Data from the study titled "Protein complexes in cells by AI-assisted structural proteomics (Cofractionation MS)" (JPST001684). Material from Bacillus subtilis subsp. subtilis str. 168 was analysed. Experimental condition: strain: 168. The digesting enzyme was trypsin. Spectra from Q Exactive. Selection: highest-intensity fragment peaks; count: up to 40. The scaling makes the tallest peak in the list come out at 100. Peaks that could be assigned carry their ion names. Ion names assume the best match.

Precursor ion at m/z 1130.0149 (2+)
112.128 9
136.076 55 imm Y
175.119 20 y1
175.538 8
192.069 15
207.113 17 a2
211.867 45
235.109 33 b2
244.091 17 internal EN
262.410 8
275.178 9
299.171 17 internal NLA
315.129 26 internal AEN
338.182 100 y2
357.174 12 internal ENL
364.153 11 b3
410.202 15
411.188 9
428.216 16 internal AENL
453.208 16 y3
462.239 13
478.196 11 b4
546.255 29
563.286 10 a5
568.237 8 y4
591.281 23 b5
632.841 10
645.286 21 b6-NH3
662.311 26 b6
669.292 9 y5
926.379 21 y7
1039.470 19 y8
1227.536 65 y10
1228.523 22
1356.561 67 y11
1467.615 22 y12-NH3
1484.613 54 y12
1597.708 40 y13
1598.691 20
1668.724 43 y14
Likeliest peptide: YAENLALQEGMLQETDDYR (high)
Calculated monoisotopic mass: 2258.0161 Da
Error: -0.4 ppm
Bonds covered: 15 of 18
Taxon: Bacillus subtilis
Order not shown by the fragments: Y1-A2, G10-M11, Q13-E14